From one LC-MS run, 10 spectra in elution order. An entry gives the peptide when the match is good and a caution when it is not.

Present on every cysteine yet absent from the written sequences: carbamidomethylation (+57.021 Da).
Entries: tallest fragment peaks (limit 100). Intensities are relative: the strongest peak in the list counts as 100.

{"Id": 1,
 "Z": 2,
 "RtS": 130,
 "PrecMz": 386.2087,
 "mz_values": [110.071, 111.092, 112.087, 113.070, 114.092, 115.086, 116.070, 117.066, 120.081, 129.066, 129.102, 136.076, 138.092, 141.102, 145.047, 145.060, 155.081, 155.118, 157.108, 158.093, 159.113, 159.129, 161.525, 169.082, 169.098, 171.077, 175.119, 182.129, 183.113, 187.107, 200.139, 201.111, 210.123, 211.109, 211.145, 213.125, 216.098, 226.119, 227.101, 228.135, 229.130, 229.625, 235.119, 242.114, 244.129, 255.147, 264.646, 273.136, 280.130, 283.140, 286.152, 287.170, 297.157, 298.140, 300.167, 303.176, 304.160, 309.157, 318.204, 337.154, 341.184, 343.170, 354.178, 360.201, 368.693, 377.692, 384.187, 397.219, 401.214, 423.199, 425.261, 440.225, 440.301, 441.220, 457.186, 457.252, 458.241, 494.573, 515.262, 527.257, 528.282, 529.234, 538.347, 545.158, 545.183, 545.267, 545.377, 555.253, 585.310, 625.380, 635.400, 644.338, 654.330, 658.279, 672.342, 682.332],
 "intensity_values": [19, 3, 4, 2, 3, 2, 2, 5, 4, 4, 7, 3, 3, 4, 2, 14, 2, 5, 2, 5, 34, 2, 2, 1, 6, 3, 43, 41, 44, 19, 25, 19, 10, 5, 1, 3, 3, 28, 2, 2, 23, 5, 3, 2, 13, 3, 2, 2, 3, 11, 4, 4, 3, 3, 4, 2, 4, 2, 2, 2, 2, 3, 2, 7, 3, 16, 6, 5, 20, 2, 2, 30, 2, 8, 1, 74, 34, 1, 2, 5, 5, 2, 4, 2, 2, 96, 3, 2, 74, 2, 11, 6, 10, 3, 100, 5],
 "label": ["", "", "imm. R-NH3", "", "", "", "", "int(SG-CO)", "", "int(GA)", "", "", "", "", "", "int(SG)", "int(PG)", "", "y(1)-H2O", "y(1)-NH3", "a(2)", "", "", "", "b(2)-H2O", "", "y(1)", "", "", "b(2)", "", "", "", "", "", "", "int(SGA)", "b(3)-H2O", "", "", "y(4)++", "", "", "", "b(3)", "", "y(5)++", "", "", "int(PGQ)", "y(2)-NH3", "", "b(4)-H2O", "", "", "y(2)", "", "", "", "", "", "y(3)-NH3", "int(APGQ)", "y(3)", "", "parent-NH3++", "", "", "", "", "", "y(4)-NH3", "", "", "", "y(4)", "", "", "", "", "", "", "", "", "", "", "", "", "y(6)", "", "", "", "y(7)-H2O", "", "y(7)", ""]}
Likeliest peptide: VSGAPGQR
Match confidence: 99%
Other contenders: none
Explained intensity: 52%
Cleavage: one end was not made by the enzyme

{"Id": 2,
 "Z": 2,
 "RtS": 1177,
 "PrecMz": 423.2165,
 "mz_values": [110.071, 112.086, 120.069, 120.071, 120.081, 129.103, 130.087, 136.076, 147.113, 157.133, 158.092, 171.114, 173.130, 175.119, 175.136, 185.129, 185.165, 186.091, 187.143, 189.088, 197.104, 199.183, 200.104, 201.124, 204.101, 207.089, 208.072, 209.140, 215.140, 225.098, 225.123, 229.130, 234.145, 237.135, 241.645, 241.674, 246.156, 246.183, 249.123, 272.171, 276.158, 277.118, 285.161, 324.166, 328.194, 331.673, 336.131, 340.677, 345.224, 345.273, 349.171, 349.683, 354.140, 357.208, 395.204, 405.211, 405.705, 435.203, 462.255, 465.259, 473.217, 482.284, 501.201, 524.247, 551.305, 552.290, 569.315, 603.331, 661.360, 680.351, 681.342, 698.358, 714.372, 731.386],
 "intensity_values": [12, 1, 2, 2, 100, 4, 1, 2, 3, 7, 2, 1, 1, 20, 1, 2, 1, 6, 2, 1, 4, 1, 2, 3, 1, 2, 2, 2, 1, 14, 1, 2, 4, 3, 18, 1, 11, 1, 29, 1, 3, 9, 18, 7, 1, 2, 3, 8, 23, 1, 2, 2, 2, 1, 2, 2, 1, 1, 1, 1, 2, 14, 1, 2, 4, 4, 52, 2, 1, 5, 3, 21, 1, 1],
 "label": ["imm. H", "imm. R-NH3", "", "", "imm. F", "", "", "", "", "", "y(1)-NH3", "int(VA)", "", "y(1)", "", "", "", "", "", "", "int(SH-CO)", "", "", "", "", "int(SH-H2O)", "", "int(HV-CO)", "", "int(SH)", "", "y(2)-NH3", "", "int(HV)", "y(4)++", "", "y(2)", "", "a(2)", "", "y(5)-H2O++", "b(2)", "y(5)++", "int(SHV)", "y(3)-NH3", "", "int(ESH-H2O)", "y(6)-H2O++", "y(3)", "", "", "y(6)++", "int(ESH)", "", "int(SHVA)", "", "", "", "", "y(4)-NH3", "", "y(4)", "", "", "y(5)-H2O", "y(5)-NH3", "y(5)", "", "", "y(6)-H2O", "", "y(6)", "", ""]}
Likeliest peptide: FESHVAR
Match confidence: 99%
Other contenders: none
Explained intensity: 83%
Protein: Stromal cell-derived factor 1 (CXCL12, P48061)
Location: 35-41
Cleavage: one end was not made by the enzyme

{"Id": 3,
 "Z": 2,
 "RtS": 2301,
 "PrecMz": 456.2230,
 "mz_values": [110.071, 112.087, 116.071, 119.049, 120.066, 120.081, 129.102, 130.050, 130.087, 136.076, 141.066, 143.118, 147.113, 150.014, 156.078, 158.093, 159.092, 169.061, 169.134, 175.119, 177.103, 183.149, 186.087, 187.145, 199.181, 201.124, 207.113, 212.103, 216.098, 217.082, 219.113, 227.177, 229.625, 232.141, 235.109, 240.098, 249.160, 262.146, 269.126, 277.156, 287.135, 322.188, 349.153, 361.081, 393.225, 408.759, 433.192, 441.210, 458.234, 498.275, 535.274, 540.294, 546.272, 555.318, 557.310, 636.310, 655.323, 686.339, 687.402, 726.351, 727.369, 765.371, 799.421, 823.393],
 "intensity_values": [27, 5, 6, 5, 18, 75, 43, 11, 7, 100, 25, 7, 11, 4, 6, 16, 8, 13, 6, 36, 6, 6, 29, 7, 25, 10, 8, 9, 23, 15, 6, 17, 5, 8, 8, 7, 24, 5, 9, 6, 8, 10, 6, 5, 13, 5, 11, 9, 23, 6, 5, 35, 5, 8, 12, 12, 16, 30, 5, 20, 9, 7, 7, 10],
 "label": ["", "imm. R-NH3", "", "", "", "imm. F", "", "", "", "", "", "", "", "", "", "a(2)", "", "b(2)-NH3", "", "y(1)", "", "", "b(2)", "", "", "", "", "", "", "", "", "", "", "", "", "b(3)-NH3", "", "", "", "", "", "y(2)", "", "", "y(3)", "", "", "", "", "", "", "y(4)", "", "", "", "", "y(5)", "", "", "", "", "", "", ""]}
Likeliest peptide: ANADFAFR
Match confidence: 99%
Other contenders: none
Explained intensity: 27%
Protein: Kallistatin (SERPINA4, P29622)
Location: 54-61
Cleavage: one end was not made by the enzyme

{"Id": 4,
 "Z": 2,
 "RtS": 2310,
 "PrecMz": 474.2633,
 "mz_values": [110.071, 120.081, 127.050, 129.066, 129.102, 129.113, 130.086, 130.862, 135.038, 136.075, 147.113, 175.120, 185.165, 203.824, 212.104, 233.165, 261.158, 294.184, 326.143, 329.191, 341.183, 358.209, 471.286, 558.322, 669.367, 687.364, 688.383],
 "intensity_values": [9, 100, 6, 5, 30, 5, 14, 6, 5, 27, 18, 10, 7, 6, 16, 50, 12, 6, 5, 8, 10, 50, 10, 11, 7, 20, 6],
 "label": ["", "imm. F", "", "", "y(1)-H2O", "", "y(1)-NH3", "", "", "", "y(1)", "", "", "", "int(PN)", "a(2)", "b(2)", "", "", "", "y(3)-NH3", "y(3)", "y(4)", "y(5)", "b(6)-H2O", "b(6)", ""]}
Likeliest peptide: FIESLPNK
Match confidence: 99%
Other contenders: none
Explained intensity: 76%
Protein: ATP-dependent translocase ABCB1 (ABCB1, P08183)
Location: 1157-1164
Cleavage: one end was not made by the enzyme

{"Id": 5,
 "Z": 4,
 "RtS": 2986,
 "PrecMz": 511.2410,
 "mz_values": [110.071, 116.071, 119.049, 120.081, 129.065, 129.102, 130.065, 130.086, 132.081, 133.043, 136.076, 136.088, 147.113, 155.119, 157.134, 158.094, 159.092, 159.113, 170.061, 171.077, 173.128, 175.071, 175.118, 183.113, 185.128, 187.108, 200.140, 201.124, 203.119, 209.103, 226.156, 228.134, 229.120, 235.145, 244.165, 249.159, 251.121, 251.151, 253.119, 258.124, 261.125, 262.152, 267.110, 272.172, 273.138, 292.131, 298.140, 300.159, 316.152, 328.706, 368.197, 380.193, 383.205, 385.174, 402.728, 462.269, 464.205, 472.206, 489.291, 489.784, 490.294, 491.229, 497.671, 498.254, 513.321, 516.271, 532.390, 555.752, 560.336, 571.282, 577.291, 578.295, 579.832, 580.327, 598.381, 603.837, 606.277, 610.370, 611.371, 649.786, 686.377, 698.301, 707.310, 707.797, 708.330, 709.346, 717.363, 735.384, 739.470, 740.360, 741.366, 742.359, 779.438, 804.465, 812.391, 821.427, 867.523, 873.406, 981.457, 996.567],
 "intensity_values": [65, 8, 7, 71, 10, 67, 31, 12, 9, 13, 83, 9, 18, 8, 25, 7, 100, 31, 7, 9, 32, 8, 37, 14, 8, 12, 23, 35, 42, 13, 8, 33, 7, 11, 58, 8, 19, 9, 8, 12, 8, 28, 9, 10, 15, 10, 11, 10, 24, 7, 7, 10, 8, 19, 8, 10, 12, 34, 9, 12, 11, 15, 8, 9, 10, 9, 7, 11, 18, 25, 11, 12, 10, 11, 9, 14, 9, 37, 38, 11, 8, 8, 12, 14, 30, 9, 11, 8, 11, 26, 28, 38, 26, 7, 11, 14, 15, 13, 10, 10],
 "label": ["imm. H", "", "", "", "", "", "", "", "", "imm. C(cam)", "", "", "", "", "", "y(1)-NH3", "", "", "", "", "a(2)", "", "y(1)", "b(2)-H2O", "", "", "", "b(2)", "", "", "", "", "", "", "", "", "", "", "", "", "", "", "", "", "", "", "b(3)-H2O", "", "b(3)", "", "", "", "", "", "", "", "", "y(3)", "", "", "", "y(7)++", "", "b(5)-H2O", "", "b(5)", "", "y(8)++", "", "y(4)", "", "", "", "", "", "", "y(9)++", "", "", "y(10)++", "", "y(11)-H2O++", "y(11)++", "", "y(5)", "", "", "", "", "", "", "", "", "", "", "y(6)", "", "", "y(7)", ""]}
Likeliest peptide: LSDLSIN[+0.9840]STECLHVHCR
Match confidence: 90%
Other contenders: none
Explained intensity: 24%
Protein: Complement factor I (CFI, P05156)
Location: 171-187

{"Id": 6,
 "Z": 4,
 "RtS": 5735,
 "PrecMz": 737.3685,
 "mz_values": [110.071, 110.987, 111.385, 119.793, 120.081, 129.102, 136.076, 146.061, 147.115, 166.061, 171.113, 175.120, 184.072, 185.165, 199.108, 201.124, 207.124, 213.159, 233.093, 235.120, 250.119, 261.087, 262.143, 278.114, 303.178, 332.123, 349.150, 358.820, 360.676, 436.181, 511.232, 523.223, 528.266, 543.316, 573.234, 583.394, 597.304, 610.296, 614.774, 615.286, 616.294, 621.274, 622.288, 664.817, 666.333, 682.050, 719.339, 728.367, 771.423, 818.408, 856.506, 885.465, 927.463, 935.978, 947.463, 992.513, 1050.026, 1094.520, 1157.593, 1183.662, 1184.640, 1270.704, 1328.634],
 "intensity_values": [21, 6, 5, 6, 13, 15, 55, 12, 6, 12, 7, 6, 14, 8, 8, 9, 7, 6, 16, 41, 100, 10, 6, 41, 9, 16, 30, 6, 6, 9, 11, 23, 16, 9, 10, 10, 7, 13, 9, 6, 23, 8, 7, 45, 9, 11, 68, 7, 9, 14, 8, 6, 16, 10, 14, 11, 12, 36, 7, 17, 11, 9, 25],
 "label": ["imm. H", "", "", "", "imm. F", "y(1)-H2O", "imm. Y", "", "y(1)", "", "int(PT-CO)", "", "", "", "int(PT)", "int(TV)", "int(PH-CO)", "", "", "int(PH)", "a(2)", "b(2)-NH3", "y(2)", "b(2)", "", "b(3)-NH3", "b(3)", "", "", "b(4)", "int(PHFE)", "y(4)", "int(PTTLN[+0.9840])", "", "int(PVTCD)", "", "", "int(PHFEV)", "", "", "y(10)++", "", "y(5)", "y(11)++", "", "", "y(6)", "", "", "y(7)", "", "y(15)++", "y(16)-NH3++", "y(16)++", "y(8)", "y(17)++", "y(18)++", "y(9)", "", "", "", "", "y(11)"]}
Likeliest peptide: NYASPTTLN[+0.9840]ITVVKDPHFEVPVTCDK
Match confidence: 90%
Other contenders: none
Explained intensity: 75%
Protein: Protocadherin Fat 2 (FAT2, Q9NYQ8)
Location: 647-672

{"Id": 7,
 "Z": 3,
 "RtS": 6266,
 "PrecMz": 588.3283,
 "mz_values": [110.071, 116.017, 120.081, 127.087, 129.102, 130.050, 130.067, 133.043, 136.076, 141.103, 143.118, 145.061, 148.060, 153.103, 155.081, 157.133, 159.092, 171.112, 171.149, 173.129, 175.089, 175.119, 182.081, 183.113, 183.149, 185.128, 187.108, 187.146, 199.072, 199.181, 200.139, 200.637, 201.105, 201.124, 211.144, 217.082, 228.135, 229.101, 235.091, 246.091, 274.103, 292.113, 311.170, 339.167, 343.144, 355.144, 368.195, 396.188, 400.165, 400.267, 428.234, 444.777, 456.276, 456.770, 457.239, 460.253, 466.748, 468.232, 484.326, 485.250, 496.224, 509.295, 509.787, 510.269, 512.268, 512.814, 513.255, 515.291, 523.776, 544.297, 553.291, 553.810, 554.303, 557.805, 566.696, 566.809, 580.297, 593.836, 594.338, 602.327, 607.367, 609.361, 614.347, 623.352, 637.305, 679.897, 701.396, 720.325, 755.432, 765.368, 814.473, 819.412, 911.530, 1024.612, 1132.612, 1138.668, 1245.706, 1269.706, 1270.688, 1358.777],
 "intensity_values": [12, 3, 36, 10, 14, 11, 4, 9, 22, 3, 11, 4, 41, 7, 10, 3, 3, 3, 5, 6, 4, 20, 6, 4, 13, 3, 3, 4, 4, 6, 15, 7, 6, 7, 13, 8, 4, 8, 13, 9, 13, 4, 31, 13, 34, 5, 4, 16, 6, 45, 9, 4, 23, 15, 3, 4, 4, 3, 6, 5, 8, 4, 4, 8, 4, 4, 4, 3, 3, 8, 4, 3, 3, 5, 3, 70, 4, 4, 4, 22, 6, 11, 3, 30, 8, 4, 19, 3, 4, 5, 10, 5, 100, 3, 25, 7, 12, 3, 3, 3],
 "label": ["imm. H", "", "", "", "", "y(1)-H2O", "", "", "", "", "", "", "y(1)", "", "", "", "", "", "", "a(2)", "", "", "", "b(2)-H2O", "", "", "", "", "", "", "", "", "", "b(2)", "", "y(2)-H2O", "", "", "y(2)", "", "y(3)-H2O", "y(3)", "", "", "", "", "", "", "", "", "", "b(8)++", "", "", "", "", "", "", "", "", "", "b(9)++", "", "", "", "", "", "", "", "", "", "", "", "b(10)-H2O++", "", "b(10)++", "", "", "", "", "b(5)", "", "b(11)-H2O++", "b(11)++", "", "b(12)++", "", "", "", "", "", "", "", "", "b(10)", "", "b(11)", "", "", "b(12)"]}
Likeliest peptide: LSLHRPALEDLLLGSE
Match confidence: 99%
Other contenders: none
Explained intensity: 27%
Cleavage: one end was not made by the enzyme

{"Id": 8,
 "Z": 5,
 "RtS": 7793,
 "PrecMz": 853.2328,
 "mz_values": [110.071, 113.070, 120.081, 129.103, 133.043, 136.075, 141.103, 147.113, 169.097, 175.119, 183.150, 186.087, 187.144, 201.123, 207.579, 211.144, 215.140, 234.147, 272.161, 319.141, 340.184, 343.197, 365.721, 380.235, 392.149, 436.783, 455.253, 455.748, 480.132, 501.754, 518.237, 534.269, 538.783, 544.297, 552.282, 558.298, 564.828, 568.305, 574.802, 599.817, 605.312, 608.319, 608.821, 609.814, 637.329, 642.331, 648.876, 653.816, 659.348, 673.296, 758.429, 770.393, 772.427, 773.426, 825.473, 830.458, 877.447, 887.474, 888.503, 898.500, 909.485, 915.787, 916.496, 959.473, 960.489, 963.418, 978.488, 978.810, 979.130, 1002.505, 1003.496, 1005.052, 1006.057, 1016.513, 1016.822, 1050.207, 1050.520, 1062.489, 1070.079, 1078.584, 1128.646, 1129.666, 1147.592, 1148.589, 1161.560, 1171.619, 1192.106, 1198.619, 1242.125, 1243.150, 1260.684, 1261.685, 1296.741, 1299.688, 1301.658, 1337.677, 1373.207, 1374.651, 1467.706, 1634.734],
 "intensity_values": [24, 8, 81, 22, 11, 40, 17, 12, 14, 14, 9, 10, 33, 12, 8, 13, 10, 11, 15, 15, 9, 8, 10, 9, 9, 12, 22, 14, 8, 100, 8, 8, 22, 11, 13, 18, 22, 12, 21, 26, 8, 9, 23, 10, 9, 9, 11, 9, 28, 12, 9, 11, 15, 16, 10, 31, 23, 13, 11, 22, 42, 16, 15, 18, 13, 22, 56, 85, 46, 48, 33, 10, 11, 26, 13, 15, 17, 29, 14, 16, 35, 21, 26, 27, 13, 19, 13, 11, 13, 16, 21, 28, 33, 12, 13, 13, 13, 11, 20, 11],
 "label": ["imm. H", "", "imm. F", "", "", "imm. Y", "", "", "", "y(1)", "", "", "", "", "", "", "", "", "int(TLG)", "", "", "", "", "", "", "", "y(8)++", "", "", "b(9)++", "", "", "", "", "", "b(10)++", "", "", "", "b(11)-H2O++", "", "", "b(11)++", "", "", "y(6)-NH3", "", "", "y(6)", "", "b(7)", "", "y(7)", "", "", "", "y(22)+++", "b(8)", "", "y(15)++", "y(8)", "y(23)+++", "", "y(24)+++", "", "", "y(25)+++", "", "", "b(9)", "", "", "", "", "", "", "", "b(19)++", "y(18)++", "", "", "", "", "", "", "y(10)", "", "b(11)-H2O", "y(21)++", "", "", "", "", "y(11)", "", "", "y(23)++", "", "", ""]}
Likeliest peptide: RKPTGAFEN[+0.9840]ITLGMN[+0.9840]FTQDEVDRNLIQYVHLGQEGIR
Match confidence: 50%
Other contenders: RKPTGAFEN[+0.9840]ITLGMNFTQ[+0.9840]DEVDRNLIQYVHLGQEGIR 35%; RKPTGAFEN[+0.9840]ITLGMNFTQDEVDRNLIQYVHLGQEGIR picked at isotope +1 10%
Protein: FRAS1-related extracellular matrix protein 2 (FREM2, Q5SZK8)
Location: 1355-1391

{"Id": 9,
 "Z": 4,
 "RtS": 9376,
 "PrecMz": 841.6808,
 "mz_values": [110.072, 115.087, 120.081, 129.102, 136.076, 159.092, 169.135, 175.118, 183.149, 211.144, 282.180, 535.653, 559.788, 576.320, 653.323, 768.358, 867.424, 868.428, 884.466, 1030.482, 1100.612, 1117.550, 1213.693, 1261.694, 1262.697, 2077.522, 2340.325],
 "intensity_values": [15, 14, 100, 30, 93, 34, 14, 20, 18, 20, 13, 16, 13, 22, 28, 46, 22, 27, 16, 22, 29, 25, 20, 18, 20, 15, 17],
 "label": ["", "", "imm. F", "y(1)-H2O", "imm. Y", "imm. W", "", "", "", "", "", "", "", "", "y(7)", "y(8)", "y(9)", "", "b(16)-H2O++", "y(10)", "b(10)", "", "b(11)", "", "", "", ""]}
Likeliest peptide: KTTWLQAASLLFVDNPVGTGFSYVN[+0.9840]GSGAYAK
Match confidence: 60%
Other contenders: something unlisted 40%

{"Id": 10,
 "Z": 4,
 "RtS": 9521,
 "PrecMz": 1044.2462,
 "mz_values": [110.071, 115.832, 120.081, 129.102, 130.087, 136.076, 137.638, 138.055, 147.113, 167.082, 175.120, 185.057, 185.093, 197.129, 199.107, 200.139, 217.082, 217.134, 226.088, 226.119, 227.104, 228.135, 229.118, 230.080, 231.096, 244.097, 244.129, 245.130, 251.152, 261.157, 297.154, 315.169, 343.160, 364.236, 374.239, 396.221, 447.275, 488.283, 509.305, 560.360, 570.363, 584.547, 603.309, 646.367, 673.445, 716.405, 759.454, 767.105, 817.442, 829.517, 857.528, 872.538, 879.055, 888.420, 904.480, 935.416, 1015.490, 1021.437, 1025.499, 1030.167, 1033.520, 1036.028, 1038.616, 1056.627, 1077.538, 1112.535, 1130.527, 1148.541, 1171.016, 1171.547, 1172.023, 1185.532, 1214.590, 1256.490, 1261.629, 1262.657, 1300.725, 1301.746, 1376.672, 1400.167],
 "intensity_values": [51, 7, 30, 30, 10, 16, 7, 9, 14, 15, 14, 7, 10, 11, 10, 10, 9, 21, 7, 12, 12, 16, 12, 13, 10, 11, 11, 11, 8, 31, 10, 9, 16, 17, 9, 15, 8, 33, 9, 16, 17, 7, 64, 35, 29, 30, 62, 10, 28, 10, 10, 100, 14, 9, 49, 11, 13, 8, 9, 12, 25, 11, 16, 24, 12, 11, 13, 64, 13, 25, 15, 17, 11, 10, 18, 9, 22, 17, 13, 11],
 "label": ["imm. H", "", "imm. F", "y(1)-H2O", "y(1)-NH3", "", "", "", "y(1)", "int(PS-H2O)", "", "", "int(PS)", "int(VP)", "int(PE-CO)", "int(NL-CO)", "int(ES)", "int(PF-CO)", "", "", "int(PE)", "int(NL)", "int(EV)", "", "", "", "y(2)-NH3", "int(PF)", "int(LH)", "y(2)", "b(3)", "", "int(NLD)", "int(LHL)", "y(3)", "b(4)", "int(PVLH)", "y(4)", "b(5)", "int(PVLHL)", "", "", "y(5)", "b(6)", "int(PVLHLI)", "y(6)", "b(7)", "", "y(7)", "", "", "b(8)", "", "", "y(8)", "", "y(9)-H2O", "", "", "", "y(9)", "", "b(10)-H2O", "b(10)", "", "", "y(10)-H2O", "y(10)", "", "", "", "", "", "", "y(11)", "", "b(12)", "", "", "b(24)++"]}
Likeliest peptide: [+43.0058]-GVPVLHLIPSPFPEVWHTM[+15.9949]DDNEENLDESTIDNLNK
Match confidence: 65%
Other contenders: [+43.0058]-GVPVLHLIPSPFPEVW[+15.9949]HTMDDNEENLDESTIDNLNK 10%; [+43.0058]-GVPVLHLIPSPFP[+15.9949]EVWHTMDDNEENLDESTIDNLNK 5%; something unlisted 20%
These differ only in where the modification sits.
Protein: Glutaminyl-peptide cyclotransferase (QPCT, Q16769)
Location: 314-349

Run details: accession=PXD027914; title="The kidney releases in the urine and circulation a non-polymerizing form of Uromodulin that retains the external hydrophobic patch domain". The sample is from Homo sapiens. Recorded for this sample: material: urine; method: Orbitrap Exploris 480, FAIMS 3 compensation voltages, 180 min gradient. The peptides result from digestion with trypsin. The method of fragmentation was HCD.